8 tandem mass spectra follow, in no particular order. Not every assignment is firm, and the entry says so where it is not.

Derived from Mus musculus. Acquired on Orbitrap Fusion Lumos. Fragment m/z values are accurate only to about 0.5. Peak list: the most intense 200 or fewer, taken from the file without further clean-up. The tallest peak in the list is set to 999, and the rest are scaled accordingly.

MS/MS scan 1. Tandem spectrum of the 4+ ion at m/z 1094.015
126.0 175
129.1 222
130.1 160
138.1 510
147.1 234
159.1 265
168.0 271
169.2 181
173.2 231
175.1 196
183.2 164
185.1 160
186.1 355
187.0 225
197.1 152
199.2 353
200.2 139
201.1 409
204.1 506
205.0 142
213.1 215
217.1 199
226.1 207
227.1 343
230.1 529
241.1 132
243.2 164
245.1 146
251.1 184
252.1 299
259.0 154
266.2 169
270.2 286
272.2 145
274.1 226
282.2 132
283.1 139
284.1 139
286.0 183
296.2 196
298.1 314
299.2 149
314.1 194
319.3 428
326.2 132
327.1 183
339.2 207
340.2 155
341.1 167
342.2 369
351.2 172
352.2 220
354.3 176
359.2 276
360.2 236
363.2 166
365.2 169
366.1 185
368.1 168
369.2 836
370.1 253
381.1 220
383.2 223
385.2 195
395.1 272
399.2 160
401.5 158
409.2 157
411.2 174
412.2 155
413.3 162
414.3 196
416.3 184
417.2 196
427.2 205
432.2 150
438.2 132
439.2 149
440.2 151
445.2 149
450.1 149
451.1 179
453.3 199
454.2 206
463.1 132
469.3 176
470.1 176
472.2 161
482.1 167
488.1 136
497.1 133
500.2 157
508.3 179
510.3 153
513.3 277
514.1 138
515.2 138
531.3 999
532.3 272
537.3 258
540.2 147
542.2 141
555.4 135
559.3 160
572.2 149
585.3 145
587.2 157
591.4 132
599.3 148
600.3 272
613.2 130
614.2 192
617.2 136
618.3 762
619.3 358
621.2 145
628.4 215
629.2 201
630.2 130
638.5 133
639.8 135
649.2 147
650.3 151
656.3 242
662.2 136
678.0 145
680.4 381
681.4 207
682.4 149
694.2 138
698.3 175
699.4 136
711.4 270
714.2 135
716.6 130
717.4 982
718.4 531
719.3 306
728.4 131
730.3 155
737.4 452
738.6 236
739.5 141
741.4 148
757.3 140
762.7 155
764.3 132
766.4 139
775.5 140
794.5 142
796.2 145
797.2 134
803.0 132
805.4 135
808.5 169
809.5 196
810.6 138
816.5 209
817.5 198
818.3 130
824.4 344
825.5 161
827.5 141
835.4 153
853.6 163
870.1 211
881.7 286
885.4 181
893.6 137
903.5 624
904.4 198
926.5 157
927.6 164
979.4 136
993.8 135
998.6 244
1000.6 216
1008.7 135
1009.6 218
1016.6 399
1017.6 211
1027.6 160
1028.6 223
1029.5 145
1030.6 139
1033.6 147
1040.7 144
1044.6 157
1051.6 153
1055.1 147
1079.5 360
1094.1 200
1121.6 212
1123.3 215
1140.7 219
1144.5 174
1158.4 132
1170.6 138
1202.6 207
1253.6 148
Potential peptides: unidentified

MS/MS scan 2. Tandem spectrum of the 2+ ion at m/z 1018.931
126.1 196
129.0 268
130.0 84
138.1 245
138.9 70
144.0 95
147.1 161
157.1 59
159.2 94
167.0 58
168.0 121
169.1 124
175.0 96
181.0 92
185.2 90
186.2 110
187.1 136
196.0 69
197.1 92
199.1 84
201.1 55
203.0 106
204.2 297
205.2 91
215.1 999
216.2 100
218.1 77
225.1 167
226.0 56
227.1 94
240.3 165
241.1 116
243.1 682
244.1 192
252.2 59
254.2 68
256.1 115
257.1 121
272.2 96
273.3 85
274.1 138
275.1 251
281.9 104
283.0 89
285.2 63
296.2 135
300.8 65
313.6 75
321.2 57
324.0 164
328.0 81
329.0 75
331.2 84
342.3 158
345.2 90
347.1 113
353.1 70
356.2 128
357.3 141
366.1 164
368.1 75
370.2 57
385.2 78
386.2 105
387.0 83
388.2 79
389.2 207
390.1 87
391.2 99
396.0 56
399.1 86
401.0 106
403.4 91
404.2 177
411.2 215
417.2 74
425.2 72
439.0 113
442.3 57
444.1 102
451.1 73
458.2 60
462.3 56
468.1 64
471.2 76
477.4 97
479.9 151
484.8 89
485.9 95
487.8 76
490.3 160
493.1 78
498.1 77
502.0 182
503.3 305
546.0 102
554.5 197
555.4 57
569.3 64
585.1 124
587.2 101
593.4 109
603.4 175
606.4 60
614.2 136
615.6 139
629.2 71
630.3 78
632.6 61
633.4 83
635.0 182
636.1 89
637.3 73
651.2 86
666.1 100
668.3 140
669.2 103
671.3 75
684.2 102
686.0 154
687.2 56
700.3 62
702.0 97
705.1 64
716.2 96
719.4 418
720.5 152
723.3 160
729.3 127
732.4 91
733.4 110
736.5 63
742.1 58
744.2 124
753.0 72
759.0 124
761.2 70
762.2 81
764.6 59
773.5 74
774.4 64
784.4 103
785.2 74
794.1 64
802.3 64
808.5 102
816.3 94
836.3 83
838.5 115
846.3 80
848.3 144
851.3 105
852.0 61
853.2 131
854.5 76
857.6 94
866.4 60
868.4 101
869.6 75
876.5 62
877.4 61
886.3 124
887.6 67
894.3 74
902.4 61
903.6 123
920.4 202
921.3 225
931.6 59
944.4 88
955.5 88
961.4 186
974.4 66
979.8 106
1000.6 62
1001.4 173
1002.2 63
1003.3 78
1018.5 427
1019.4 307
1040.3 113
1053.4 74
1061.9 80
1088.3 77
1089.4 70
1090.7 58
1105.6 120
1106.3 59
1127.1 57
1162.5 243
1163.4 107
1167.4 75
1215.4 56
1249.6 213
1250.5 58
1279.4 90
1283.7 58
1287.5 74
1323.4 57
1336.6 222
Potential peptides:
- ELVSSSSSGSDS[Phospho]DSEVEKK (65%)
- ELVSSSSSGS[Phospho]DSDSEVEKK (15%)
- ELVSSSSS[Phospho]GSDSDSEVEKK (5%)
- ELVSSSSSGSDSDS[Phospho]EVEKK (5%)
Too few site-determining ions to place the modification firmly.
Source protein: Activated RNA polymerase II transcriptional coactivator p15 (Sub1, P11031); Protein positions: 6-24; Species: Mus musculus
Peaks accounted for (first sequence):
| m/z | ion |
|---|---|
| 129.0 | y1-18 |
| 147.1 | y1 |
| 215.1 | a2 |
| 225.1 | b2-18 |
| 243.1 | b2 |
| 257.1 | y2-18 |
| 275.1 | y2 |
| 324.0 | b3-18 |
| 342.3 | b3 |
| 404.2 | y3 |
| 411.2 | b4-18 |
| 503.3 | y4 |
| 719.4 | y6 |
| 720.5 | y6 isotope |
| 816.3 | b9-18 or y7-18 |
| 921.3 | b10 |
| 1001.4 | y8 |
| 1002.2 | y8 isotope |
| 1162.5 | y11-98 |
| 1163.4 | y11-98 isotope |

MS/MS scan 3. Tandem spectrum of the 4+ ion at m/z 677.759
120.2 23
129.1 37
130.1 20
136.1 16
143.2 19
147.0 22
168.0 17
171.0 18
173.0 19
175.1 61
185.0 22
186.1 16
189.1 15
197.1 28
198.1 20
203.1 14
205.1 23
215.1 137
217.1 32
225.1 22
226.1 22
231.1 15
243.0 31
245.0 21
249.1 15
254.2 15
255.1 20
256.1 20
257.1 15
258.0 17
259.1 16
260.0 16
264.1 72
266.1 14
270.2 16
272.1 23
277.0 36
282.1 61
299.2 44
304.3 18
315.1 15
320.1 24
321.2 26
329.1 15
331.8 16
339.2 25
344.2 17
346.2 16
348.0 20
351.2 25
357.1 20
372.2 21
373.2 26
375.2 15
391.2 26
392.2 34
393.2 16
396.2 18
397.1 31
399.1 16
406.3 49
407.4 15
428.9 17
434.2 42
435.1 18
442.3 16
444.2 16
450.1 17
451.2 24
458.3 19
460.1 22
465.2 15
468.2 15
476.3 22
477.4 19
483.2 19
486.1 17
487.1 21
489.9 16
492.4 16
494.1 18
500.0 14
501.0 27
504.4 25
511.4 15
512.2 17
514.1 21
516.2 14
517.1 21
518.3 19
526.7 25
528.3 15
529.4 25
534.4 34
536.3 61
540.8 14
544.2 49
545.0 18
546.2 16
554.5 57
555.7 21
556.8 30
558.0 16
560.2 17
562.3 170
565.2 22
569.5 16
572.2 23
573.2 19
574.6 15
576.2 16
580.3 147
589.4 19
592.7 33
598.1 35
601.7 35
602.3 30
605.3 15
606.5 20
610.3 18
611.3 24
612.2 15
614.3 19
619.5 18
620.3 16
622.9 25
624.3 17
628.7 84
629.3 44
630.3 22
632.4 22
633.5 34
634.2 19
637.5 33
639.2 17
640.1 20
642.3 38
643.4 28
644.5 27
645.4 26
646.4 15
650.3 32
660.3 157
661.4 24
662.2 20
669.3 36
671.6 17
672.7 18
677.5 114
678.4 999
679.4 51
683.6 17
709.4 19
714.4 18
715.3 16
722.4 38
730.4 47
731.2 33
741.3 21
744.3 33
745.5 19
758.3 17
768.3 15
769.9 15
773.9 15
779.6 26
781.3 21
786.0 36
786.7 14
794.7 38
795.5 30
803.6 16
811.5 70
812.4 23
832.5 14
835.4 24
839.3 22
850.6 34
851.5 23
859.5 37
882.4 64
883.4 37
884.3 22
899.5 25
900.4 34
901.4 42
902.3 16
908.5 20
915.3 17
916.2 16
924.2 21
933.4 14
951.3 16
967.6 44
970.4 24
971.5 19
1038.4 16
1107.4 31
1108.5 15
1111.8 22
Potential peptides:
- ELFGDDSEEEGASHHS[Phospho]GSDNHSER (80%)
- ELFGDDSEEEGASHHSGS[Phospho]DNHSER (10%)
- ELFGDDSEEEGAS[Phospho]HHSGSDNHSER (5%)
Too few site-determining ions to place the modification firmly.
Source protein: RNA polymerase-associated protein LEO1 (Leo1, Q5XJE5); Protein positions: 60-83; Species: Mus musculus
Peaks accounted for (first sequence):
| m/z | ion |
|---|---|
| 120.2 | immonium F |
| 175.1 | y1 |
| 215.1 | a2 |
| 225.1 | b2-18 |
| 304.3 | y2 |
| 372.2 | b3-18 |
| 391.2 | y3 |
| 528.3 | y4 |
| 554.5 | y10-98^2 |
| 562.3 | b5 |
| 642.3 | y5 |
| 901.4 | y8 |
| 902.3 | y8 isotope |
| 908.5 | y16^2 |
| 970.4 | y9-98 |

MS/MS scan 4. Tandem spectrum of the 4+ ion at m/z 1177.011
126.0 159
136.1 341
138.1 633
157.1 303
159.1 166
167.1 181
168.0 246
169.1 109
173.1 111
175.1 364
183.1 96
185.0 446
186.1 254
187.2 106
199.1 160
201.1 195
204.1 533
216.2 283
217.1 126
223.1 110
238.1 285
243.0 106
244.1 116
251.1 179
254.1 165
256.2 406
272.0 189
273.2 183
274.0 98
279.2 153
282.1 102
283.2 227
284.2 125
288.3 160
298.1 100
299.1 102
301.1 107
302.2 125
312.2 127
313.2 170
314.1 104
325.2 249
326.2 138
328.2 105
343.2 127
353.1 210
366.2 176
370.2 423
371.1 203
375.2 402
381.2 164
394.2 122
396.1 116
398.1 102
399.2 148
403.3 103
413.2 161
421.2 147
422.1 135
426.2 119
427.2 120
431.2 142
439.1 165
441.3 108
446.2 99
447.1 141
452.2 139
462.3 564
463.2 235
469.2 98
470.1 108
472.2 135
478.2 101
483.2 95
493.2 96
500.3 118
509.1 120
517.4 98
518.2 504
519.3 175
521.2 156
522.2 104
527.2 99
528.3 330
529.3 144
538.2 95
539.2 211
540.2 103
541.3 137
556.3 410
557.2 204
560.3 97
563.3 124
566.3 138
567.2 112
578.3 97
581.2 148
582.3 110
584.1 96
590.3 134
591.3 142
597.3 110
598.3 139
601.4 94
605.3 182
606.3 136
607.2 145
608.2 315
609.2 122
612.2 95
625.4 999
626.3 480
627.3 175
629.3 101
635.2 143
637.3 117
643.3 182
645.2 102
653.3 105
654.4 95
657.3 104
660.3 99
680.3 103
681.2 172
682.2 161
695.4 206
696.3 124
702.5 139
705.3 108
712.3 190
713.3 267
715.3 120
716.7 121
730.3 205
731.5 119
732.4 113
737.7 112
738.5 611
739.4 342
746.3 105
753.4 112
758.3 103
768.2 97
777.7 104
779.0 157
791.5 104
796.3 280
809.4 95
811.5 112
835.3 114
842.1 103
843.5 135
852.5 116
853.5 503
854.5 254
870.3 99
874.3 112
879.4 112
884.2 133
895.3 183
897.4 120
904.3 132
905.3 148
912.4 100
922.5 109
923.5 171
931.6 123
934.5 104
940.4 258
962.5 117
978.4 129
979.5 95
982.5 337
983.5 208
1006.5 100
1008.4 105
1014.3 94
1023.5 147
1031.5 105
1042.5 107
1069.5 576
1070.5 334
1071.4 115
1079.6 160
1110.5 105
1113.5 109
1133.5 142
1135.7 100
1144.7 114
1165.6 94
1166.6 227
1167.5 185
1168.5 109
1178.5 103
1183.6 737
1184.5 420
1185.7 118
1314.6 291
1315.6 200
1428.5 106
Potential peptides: unassigned

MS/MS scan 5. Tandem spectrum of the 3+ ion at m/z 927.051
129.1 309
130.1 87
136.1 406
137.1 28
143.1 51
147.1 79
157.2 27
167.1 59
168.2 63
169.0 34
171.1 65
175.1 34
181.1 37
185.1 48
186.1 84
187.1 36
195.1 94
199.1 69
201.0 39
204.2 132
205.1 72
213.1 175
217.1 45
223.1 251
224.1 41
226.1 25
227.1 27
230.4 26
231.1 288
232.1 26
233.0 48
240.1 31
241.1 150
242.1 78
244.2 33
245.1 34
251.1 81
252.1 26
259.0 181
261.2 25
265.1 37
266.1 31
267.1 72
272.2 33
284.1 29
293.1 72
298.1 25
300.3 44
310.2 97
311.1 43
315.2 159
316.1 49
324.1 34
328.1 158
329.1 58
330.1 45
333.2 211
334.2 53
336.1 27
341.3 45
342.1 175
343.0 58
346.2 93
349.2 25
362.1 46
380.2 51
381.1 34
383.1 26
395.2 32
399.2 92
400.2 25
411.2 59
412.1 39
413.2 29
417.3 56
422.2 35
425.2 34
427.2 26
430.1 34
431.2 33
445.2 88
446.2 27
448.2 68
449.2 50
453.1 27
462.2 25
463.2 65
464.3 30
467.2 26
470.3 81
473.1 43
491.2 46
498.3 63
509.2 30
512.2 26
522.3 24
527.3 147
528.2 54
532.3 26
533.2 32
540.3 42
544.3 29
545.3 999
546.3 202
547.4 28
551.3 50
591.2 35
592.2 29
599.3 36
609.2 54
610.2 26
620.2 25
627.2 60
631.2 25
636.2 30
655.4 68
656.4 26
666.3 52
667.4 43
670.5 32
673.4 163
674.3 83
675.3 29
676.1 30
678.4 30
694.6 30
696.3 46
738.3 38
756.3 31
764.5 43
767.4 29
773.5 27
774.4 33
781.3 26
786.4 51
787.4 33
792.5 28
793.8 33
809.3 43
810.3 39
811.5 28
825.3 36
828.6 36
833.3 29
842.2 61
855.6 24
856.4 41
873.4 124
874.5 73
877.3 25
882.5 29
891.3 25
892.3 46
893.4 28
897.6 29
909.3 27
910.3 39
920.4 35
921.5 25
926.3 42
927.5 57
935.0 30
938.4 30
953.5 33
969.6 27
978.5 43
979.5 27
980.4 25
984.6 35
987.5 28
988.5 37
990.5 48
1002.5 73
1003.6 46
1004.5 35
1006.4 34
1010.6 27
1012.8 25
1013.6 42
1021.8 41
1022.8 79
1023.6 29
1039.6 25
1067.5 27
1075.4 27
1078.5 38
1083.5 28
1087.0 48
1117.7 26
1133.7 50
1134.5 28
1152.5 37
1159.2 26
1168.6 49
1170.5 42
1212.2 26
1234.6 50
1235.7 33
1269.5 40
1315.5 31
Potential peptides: no confident match

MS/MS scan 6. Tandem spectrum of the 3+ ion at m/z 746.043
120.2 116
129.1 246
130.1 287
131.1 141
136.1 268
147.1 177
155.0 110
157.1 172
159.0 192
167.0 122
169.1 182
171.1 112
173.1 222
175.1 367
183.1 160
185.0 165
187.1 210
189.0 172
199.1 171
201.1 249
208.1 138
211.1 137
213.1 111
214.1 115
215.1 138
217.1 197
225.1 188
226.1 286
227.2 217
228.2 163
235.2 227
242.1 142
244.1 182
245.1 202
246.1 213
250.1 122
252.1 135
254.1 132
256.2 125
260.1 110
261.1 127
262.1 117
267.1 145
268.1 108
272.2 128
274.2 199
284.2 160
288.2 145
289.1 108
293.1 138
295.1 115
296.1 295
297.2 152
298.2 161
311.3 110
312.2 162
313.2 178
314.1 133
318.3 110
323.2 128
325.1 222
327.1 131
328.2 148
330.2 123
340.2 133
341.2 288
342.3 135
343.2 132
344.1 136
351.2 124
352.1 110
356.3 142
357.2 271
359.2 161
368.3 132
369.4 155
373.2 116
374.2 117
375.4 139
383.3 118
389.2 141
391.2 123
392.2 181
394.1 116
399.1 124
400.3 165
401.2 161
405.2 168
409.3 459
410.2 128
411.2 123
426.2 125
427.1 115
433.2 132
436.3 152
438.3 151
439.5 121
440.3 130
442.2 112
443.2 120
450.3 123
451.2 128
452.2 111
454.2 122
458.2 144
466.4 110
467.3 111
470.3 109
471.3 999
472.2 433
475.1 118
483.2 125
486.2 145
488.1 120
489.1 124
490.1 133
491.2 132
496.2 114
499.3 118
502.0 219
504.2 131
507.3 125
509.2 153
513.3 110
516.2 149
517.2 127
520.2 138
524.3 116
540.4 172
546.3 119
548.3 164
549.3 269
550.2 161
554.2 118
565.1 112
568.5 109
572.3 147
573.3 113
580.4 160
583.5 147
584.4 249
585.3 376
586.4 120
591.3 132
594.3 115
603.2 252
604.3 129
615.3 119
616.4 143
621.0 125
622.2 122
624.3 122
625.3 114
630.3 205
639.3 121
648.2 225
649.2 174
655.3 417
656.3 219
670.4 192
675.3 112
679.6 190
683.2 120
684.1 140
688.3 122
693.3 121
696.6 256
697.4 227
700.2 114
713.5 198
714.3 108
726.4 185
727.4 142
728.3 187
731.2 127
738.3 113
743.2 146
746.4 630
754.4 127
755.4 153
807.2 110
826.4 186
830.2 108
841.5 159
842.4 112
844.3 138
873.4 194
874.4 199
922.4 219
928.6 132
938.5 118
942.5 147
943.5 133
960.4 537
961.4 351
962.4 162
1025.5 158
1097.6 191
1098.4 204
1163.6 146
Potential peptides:
- IQDTGDTILSS[Phospho]PSSVALPQVK (70%)
- IQDTGDTILS[Phospho]SPSSVALPQVK (20%)
Too few site-determining ions to place the modification firmly.
Source protein: Glucocorticoid receptor (Nr3c1, P06537); Protein positions: 274-294; Species: Mus musculus
Peaks accounted for (first sequence):
| m/z | ion |
|---|---|
| 147.1 | y1 |
| 242.1 | b2 |
| 246.1 | y2 |
| 374.2 | y3 |
| 458.2 | b4 |
| 471.3 | y4 |
| 472.2 | y4 isotope |
| 584.4 | y5 |
| 630.3 | b6 |
| 655.3 | y6 |
| 656.3 | y6 isotope |
| 754.4 | y7 |
| 841.5 | y8 |
| 844.3 | b8 |
| 928.6 | y9 |

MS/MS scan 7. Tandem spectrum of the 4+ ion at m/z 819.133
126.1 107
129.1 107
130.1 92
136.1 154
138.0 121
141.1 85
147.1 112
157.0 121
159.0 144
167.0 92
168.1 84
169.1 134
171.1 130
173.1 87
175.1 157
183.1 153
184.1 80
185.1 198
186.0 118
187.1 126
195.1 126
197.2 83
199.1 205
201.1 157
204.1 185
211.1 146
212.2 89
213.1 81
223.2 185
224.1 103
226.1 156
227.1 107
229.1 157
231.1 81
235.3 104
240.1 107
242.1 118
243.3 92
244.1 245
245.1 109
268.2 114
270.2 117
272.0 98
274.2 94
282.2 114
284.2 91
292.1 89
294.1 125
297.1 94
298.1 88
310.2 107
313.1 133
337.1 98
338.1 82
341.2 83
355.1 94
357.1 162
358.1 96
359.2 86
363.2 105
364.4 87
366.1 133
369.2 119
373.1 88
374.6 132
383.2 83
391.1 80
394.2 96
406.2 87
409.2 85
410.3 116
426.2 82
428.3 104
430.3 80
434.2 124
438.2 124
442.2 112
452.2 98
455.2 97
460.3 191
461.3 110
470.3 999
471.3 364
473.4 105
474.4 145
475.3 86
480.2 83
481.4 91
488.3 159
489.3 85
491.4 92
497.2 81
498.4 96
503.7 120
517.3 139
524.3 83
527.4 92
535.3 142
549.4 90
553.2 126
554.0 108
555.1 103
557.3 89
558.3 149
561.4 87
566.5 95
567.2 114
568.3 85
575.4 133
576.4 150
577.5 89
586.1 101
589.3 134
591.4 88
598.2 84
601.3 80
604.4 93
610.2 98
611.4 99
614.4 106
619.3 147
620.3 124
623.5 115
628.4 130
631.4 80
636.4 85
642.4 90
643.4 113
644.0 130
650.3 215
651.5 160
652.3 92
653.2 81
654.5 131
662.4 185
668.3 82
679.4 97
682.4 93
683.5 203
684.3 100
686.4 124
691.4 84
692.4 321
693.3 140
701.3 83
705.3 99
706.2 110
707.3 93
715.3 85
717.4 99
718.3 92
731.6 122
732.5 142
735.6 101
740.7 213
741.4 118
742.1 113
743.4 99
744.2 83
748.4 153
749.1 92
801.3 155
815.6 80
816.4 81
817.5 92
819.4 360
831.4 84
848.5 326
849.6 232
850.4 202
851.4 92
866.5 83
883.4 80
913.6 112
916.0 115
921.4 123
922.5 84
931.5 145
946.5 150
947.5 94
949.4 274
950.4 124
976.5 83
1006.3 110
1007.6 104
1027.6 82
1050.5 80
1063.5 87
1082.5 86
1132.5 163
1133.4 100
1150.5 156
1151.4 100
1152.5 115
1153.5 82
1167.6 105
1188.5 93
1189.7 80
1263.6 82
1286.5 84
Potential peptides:
- SPGAFDMSGVGGSLAESVGSPPPAATPTPT[Phospho]PPTR (98%)
Bonds covered: 12 of 33; Source protein: Epsin-1 (Epn1, Q80VP1); Protein positions: 434-467; Species: Mus musculus
Peaks accounted for:
| m/z | ion |
|---|---|
| 175.1 | y1 |
| 185.1 | b2 |
| 242.1 | b3 |
| 313.1 | b4 |
| 460.3 | b5 |
| 470.3 | y4 |
| 471.3 | y4 isotope |
| 557.3 | b6-18 |
| 706.2 | b7 |
| 748.4 | y6 |
| 848.5 | y8-98 |
| 931.5 | b10-18 |
| 946.5 | y8 |
| 947.5 | y8 isotope |
| 949.4 | b10 |
| 950.4 | b10 isotope |
| 1063.5 | b12 |
| 1150.5 | b13 |
| 1151.4 | b13 isotope |
| 1263.6 | b14 or b28^2 |

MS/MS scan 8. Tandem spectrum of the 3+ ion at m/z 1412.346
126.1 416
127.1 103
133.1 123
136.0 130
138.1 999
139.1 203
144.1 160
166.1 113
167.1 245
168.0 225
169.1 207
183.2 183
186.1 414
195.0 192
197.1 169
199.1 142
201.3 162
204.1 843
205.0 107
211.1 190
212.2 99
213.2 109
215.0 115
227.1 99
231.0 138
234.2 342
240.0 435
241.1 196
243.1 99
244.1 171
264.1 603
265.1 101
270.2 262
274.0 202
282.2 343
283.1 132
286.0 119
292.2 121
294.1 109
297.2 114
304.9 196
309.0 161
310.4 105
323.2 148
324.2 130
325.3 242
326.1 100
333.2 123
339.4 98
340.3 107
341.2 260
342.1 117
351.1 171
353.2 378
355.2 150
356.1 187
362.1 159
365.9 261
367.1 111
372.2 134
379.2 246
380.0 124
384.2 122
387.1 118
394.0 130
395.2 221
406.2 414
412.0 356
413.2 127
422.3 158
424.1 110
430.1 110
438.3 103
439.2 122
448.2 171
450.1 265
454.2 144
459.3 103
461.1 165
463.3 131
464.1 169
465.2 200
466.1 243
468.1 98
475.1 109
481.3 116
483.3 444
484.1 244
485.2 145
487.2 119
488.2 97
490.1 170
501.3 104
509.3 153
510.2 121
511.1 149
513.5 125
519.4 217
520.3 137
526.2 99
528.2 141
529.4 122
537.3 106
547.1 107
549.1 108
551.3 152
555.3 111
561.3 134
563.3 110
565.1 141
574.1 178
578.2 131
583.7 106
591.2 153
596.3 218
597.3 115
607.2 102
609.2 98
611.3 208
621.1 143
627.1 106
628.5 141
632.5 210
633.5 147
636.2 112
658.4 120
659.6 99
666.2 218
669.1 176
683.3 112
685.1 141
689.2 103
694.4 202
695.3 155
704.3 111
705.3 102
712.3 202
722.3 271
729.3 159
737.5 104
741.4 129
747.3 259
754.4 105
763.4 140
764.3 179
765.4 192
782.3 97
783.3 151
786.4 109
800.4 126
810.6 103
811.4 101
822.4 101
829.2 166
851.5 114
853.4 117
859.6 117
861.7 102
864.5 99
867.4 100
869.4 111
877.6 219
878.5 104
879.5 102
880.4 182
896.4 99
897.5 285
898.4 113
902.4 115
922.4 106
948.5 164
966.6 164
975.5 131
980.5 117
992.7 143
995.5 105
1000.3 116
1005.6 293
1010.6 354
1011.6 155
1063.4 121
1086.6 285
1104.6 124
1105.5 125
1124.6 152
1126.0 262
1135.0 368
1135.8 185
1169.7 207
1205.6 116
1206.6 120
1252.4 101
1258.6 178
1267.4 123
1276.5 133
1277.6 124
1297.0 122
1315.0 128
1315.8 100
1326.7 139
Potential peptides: none found